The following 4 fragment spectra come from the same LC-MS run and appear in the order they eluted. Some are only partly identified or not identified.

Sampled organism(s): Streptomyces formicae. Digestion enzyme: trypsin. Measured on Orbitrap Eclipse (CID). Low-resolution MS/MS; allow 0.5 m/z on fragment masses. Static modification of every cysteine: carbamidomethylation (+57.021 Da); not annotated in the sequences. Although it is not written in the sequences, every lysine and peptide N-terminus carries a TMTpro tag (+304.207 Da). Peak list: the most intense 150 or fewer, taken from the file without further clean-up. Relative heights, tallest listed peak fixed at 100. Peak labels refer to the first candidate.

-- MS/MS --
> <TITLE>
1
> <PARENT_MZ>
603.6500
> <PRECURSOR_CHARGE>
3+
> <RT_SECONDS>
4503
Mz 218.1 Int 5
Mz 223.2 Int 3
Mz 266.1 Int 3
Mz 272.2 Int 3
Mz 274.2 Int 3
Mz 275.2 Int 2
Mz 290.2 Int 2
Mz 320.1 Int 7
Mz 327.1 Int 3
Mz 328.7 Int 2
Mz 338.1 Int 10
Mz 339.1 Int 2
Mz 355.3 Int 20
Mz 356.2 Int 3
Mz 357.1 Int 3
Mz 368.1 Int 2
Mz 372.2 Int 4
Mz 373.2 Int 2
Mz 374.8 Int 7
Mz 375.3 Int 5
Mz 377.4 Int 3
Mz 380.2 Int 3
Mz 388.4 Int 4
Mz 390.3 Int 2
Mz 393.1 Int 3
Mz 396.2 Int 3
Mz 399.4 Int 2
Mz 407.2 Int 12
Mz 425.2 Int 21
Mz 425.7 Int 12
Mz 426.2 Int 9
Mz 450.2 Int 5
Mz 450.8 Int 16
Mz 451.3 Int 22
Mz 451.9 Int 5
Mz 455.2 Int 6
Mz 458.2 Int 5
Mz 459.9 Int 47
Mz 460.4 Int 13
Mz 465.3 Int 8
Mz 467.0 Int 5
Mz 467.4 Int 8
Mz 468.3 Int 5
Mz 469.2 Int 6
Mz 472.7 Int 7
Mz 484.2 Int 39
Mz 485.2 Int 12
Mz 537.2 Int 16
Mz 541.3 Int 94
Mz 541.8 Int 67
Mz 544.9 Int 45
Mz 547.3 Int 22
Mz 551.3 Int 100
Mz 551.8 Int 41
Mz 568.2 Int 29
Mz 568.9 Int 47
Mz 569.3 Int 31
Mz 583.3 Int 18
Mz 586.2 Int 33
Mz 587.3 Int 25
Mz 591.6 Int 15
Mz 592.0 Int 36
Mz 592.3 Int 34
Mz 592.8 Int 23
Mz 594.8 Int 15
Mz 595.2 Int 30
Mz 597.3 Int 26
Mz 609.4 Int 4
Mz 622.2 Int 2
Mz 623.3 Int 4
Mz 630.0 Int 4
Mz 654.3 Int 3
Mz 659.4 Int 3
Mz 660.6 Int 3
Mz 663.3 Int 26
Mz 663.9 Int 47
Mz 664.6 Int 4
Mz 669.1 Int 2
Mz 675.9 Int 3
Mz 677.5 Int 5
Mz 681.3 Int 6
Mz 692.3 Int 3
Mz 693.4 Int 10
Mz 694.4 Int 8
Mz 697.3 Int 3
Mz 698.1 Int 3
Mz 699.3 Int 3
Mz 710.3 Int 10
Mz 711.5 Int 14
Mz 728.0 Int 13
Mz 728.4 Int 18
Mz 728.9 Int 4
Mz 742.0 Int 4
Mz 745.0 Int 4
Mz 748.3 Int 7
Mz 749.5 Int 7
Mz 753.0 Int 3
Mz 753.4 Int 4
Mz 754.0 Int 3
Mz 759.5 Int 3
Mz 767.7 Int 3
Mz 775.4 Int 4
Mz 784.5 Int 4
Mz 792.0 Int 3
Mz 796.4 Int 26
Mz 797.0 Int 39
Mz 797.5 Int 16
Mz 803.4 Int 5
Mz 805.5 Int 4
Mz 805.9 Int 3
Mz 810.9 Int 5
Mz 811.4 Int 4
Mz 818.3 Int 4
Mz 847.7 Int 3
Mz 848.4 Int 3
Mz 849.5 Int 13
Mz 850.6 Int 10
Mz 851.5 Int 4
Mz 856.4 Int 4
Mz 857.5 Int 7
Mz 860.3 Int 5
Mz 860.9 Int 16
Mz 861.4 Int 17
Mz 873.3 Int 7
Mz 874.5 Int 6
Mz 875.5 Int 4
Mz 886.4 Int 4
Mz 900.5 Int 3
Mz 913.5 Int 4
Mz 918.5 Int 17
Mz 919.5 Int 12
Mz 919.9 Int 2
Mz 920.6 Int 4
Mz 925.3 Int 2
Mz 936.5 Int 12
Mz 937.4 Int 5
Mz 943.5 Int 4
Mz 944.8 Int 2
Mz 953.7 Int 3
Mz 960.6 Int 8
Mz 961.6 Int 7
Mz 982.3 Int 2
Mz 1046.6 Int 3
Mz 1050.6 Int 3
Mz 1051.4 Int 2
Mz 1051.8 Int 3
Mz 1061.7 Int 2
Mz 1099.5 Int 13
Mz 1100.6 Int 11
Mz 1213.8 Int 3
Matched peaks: 541.3 is b8-H2O^2+ | 459.9 is b7-H2O^2+ | 484.2 is y4 | 796.4 is b12^2+ | 663.3 is b10^2+ | 597.3 is y5 | 355.3 is y3 | 918.5 is b7-H2O | 860.9 is b13^2+ | 849.5 is b6 | 728.0 is b11^2+ | 1099.5 is b8 | 919.5 is b7-H2O 13C | 936.5 is b7 | 485.2 is y4 13C | 1100.6 is b8 13C | 693.4 is y6-NH3 or y13-H2O^2+ | 710.3 is y6 | 338.1 is y3-NH3 | 960.6 is y8 | 748.3 is b5 | 937.4 is b7 13C | 218.1 is y2 | 677.5 is b4 | 356.2 is y3 13C
Match: TVGDATSYILEHQA (confidence 90%)
Mods: only the fixed ones; Molecular formula: C73[13C]7H126N18[15N]2O27; From protein: Acyl carrier protein (acpP, A0A291Q7K8); Organism: Streptomyces formicae; Precursor neutral mass: 1807.928 Da

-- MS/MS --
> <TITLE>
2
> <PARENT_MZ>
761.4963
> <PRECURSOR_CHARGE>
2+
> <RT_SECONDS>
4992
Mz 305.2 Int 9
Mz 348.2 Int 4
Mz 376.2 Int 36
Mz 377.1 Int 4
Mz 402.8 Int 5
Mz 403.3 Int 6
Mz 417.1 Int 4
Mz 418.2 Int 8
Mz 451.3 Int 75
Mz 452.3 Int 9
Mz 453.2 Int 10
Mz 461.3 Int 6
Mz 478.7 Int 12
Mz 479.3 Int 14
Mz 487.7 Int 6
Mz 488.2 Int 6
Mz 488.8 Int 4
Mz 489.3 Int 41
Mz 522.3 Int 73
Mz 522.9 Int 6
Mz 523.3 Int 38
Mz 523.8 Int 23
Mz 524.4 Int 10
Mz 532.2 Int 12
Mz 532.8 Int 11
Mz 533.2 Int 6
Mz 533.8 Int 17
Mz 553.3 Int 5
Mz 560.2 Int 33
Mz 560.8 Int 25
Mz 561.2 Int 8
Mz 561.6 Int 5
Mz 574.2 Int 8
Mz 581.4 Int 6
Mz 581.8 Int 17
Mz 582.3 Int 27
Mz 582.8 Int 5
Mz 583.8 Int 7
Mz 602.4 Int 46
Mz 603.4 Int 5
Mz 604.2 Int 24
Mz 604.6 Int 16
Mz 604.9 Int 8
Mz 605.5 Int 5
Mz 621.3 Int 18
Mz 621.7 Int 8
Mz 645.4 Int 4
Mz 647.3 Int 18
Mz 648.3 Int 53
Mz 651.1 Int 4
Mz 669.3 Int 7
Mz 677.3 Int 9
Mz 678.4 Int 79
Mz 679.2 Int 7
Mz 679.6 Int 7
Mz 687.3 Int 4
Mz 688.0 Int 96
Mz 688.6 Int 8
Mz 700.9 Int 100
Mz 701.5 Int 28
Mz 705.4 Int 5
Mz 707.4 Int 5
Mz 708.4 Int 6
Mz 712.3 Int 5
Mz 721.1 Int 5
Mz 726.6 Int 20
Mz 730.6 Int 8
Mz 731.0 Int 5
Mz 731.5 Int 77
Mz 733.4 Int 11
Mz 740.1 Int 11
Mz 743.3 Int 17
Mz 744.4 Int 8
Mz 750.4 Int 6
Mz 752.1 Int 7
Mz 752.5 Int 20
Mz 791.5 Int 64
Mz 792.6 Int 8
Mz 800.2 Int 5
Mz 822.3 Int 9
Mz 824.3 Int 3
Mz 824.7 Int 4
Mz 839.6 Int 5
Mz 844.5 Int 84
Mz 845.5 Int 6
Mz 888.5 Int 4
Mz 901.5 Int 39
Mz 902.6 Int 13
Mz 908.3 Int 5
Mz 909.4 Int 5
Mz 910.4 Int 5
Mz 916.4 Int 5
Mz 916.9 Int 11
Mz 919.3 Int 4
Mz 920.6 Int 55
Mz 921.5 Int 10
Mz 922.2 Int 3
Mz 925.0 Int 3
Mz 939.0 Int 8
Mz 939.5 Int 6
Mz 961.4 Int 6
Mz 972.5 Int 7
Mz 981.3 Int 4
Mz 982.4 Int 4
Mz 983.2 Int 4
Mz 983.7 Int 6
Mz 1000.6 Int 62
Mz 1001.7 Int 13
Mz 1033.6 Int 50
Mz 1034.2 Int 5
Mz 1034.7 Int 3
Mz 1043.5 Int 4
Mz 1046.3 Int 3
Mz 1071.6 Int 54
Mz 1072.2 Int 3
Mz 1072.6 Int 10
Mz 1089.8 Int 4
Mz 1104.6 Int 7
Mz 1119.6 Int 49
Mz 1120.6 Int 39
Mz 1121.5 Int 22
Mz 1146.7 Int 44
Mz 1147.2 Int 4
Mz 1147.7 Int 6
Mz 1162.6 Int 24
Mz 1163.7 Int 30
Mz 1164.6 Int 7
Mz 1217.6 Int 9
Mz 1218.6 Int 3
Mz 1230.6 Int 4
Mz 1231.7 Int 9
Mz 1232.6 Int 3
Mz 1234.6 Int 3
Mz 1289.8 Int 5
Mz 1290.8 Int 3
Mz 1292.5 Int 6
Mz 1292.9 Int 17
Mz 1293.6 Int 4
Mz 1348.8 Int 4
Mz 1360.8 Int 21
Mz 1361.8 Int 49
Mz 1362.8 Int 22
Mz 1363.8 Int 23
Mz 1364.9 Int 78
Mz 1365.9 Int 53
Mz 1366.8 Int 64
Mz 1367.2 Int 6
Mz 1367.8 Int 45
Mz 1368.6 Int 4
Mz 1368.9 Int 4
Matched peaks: 844.5 is b5 | 678.4 is y4 | 731.5 is b4 | 451.3 is y1 | 522.3 is y2 | 791.5 is y5 | 1000.6 is b7 | 920.6 is y6 | 1071.6 is b8 | 1033.6 is y7 | 602.4 is b3 | 1146.7 is y8 | 489.3 is b2 | 901.5 is b6 | 376.2 is b1 | 752.5 is parent-H2O^2+ | 621.3 is y3 | 1001.7 is b7 13C | 921.5 is y6 13C | 452.3 is y1 13C | 792.6 is y5 13C | 845.5 is b5 13C | 461.3 is a2 | 348.2 is a1 | 377.1 is b1 13C
Match: ALIELGVAK (confidence 99%)
Mods: only the fixed ones; Molecular formula: C58[13C]14H126N12[15N]4O18; From protein: Glutamate--tRNA ligase (gltX, A0A291QH24); Organism: Streptomyces formicae; Precursor neutral mass: 1520.978 Da

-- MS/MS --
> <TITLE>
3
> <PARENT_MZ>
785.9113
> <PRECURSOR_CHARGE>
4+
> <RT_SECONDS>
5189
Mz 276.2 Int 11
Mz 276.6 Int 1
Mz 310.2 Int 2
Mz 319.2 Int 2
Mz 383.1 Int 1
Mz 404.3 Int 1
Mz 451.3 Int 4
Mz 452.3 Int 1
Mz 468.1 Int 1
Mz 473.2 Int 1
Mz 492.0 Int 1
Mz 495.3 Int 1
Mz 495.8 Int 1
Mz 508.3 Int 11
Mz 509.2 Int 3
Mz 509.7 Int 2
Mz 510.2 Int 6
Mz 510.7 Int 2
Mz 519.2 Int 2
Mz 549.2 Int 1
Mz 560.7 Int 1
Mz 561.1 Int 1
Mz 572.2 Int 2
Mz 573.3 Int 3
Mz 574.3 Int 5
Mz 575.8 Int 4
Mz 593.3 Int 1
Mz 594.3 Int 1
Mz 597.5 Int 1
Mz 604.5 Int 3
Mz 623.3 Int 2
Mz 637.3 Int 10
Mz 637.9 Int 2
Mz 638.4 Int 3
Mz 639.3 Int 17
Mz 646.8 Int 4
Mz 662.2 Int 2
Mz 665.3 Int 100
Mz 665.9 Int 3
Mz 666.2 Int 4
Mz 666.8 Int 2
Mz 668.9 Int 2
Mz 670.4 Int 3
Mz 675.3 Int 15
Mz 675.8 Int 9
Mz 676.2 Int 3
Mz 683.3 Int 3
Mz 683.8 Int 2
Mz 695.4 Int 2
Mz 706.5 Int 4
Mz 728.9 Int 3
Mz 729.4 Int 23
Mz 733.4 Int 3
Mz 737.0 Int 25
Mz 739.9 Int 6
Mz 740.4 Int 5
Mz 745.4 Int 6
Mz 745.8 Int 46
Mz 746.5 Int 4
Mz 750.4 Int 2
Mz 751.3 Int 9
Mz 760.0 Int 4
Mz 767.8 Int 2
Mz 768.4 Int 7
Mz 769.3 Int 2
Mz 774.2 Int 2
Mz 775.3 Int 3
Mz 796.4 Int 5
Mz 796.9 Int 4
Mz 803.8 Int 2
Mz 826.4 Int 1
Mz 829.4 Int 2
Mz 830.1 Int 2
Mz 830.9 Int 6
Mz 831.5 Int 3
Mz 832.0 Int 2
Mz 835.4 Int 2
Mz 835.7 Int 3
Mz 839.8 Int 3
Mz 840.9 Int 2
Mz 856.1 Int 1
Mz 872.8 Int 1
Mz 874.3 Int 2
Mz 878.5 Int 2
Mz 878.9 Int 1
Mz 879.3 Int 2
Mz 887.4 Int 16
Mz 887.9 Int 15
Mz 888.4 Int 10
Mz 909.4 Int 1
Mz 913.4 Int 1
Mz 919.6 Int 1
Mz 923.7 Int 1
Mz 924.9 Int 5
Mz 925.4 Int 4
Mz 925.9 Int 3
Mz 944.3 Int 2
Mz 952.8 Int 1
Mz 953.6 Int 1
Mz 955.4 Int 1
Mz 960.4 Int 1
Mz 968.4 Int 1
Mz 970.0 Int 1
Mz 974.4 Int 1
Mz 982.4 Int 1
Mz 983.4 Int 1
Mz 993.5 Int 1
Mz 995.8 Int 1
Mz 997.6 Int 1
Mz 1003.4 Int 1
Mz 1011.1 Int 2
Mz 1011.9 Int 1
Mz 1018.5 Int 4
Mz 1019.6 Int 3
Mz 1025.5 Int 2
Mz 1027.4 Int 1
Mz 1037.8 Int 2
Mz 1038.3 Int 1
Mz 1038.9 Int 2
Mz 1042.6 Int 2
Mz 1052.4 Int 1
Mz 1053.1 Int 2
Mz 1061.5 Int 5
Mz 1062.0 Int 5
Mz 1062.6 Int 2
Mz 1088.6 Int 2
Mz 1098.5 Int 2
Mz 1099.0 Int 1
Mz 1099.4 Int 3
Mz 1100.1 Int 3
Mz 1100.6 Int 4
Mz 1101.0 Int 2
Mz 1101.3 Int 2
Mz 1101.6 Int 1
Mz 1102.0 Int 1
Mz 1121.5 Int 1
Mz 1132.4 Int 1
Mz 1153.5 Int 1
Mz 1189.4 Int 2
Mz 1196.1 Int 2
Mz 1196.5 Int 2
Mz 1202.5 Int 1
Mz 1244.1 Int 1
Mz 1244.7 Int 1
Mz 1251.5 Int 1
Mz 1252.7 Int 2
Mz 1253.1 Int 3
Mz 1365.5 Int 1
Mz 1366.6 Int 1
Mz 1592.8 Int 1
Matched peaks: 887.4 is b14-H2O^2+ | 675.3 is y11^2+ | 508.3 is y2 | 637.3 is y3 | 796.4 is b12^2+ | 451.3 is y1 | 775.3 is y13^2+ | 509.2 is y2 13C | 733.4 is y4-NH3 | 750.4 is y4 | 452.3 is y1 13C
Match: ANATPENAEYLLSLGDGTPDGIEGK (confidence 90%)
Mods: only the fixed ones; Molecular formula: C124[13C]14H220N30[15N]4O48; From protein: Glucokinase (KY5_2111c, A0A291Q5Y2); Organism: Streptomyces formicae; Precursor neutral mass: 3139.616 Da

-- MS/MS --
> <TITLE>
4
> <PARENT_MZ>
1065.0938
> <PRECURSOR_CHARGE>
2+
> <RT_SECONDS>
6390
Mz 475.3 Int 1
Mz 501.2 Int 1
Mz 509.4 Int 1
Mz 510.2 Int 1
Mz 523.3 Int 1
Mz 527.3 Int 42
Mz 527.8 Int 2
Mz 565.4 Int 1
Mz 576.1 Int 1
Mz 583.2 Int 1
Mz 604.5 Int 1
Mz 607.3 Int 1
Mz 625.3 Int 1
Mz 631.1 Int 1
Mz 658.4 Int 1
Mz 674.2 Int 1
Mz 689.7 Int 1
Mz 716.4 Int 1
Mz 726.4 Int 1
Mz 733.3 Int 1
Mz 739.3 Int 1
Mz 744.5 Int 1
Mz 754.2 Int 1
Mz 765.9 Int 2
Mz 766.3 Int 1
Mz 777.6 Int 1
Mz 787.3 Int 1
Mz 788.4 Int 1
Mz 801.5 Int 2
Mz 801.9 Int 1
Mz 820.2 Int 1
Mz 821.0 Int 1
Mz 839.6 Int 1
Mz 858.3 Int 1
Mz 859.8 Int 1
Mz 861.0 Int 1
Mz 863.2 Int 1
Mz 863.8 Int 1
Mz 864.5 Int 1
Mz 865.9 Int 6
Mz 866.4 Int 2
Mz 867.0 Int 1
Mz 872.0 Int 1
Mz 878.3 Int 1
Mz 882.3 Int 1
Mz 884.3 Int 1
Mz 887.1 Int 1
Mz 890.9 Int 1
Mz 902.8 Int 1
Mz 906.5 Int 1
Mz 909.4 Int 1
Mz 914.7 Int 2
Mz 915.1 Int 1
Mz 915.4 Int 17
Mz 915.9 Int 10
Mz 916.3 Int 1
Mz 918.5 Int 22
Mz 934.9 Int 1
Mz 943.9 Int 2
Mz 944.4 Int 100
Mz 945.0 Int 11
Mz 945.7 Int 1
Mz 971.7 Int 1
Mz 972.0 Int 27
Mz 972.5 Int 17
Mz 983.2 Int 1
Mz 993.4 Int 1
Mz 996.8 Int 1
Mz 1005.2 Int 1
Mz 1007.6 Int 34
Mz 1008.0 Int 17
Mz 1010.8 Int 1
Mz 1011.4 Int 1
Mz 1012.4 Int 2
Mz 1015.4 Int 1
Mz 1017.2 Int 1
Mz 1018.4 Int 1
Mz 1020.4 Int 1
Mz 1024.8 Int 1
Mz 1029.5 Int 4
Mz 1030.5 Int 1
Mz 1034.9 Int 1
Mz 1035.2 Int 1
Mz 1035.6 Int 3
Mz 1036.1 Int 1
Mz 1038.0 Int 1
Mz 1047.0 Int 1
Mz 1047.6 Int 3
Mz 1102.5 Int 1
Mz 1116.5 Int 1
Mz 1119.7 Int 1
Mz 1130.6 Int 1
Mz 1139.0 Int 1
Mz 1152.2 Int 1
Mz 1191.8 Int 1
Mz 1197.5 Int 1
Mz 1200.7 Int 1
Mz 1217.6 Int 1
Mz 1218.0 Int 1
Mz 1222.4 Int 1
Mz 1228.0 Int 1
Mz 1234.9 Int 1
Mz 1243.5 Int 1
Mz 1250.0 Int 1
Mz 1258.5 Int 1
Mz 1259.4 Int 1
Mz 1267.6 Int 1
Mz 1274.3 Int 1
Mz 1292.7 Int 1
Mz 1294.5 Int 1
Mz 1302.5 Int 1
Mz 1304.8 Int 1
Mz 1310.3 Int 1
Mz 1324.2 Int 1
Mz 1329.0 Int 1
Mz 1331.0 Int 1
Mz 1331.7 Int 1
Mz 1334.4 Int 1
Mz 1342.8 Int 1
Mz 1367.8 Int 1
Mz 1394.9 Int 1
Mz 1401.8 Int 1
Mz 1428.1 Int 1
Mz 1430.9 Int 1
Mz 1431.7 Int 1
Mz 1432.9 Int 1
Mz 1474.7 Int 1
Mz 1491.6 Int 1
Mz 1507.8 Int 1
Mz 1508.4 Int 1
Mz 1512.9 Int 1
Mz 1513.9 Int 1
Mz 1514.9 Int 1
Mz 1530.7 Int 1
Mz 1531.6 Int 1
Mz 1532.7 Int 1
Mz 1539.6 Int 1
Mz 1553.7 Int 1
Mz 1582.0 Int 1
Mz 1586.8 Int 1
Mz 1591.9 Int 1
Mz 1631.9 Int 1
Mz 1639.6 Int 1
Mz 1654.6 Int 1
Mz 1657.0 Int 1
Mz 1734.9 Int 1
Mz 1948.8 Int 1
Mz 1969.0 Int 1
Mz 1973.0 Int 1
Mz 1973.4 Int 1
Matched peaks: none made
Match: AVTPNPGLYDVVAEVIAP (confidence 60%)
Precursor neutral mass: 2128.173 Da